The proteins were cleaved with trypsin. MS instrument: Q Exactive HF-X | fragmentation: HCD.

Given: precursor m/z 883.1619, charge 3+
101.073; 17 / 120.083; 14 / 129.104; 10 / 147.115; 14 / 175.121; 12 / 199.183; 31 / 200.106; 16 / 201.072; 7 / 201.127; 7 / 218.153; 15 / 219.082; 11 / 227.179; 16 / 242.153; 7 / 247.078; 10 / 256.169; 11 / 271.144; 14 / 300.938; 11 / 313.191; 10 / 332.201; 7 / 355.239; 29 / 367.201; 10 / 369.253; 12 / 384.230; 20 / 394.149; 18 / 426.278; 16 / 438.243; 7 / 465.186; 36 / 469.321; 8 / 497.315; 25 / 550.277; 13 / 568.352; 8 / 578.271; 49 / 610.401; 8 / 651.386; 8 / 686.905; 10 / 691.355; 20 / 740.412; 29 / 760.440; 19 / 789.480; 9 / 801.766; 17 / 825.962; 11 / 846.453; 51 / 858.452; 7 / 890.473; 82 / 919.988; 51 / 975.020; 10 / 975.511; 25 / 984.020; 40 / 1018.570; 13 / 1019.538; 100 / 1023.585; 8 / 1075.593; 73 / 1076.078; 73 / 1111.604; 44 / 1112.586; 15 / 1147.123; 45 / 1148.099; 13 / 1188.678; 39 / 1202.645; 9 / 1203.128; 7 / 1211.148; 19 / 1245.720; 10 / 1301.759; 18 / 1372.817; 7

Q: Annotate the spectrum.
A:
- y1 +R, 175.121
- y8, 1023.585
- y12^2, 740.412
- y14^2 +PD, 846.453
- y15^2 +F, 919.988
- y16^2 +Q, 984.020
- y17^2 +A, 1019.538
- y18^2 +L, 1076.078
- y19^2 +A, 1111.604
- y20^2 +A, 1147.123
- y21^2 +Q, 1211.148
- b2 +LI, 227.179
- b3 +Q, 355.239
- b4 +A, 426.278
- b5 +A, 497.315
- b6 +L, 610.401
- y16-H2O^2, 975.020
- y16-NH3^2, 975.511
- y21-NH3^2, 1202.645
- a2, 199.183
- a5, 469.321
- int QA, 200.106
- int IQ, 242.153
- int AAL, 256.169
- int QAA, 271.144
- int IQA, 313.191
- int IQAA, 384.230
- imm(Q), 101.073
- imm(F), 120.083

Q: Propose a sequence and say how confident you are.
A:
* LIQAALAQFPDLEVDVSRYPFVR, probability 99%

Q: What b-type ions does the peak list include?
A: b2, b3, b4, b5 and b6.

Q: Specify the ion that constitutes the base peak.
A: m/z: 1019.538 | Ion: y17^2 | Description: the last 17 residues (AQFPDLEVDVSRYPFVR), charge 2+

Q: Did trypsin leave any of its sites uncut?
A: 1 found, after R18.